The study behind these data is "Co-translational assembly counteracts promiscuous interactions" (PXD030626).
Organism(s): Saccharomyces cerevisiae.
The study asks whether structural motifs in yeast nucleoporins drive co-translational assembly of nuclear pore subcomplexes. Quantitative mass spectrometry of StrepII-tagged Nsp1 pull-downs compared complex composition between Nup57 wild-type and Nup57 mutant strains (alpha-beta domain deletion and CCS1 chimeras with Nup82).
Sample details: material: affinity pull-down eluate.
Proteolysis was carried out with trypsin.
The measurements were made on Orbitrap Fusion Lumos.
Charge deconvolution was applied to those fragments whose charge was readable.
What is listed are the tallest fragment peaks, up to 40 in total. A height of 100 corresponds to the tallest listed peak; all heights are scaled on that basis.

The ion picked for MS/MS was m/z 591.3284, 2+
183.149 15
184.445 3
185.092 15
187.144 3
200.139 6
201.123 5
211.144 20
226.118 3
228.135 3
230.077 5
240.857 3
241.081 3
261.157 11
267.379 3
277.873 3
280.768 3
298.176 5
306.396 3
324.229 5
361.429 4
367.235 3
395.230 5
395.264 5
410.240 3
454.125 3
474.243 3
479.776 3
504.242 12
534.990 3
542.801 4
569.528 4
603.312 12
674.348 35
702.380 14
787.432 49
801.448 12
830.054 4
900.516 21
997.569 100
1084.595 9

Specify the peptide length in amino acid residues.
A total of 11 residues.

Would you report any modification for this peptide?
No modification to report.

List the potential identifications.
PSPLIAVNENK, probability 99%

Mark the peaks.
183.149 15 int. PL-CO
184.445 3 n/a
185.092 15 b2
187.144 3 n/a
200.139 6 n/a
201.123 5 n/a
211.144 20 int. PL
226.118 3 n/a
228.135 3 n/a
230.077 5 n/a
240.857 3 n/a
241.081 3 n/a
261.157 11 y2
267.379 3 n/a
277.873 3 n/a
280.768 3 n/a
298.176 5 int. SPL
306.396 3 n/a
324.229 5 int. PLI
361.429 4 n/a
367.235 3 a4
395.230 5 b4
395.264 5 int. PLIA
410.240 3 n/a
454.125 3 n/a
474.243 3 n/a
479.776 3 n/a
504.242 12 y4
534.990 3 n/a
542.801 4 y10^2+
569.528 4 n/a
603.312 12 y5
674.348 35 y6
702.380 14 n/a
787.432 49 y7
801.448 12 n/a
830.054 4 n/a
900.516 21 y8
997.569 100 y9
1084.595 9 y10

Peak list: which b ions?
b2 and b4.